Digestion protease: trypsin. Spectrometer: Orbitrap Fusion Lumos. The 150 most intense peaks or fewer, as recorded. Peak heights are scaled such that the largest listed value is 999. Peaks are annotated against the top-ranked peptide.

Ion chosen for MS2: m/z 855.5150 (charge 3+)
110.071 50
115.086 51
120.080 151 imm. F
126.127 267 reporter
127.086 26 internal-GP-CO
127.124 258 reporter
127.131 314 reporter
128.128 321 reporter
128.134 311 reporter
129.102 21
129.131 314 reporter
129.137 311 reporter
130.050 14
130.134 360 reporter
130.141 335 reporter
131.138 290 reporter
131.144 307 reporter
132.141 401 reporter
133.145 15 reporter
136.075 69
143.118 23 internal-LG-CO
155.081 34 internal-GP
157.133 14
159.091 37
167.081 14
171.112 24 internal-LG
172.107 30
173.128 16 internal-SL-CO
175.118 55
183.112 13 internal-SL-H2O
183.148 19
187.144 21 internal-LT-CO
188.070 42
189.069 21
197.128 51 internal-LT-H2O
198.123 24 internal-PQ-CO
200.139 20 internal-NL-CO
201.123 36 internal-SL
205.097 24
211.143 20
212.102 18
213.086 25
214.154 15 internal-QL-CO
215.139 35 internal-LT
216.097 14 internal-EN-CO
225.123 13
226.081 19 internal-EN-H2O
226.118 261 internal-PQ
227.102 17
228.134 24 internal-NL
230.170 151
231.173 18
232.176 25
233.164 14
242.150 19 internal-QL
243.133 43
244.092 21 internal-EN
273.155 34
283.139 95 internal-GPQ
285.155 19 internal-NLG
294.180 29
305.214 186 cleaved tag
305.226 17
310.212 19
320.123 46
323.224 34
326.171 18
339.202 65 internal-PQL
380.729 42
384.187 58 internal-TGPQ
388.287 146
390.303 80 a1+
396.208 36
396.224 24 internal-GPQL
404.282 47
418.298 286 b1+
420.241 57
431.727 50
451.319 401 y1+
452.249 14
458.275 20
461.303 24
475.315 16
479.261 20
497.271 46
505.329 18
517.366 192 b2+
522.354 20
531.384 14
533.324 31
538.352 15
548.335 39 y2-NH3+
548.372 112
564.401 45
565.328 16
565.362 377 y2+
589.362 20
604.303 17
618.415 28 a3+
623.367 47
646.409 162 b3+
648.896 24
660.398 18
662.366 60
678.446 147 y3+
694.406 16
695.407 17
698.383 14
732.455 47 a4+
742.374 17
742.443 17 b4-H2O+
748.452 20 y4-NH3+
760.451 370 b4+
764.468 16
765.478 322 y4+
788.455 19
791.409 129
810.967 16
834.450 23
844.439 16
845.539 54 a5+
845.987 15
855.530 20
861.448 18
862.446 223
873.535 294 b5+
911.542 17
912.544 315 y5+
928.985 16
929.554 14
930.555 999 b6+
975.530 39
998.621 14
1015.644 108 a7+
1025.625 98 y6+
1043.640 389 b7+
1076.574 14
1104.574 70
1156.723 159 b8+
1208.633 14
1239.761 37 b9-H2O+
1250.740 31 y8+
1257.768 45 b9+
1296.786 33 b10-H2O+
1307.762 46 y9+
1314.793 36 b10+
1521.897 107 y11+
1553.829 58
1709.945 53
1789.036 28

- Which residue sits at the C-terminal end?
  It is lysine (K).

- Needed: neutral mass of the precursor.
  2563.523 Da, i.e. (m/z − 1.00728) × 3.

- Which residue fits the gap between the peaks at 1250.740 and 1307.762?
  The spacing of 57.022 matches glycine (G), whose residue mass is 57.021.

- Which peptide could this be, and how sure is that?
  {"[TMTpro]-IVENLGILTGPQLFSLNK[TMTpro]": "high"}